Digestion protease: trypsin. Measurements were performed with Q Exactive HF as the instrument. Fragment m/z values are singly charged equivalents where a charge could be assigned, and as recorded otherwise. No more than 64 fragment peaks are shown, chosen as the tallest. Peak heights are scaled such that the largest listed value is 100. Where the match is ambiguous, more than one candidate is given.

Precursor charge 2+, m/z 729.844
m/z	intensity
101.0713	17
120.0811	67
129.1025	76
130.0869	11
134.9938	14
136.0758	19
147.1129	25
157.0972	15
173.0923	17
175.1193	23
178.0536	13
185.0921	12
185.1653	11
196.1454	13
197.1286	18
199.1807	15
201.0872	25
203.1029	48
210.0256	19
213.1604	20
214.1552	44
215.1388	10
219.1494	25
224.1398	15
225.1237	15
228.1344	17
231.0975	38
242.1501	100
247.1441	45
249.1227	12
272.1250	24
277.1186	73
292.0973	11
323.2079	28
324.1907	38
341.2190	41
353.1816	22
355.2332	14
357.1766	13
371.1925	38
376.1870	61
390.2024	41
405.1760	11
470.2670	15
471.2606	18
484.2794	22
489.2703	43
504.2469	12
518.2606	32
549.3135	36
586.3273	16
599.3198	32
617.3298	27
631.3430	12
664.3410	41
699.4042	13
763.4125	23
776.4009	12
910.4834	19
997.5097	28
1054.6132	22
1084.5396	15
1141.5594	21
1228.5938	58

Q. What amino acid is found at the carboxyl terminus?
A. Residue: arginine (R).

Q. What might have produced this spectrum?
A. TESGSSFVDLFNR
P(correct): 99%
Runners-up: none found

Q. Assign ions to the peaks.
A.
175.1193,y1
549.3135,y4
664.3410,y5
763.4125,y6
910.4834,y7
997.5097,y8
1084.5396,y9
1141.5594,y10
1228.5938,y11
231.0975,b2
203.1029,a2
376.1870,int DLF
120.0811,immonium F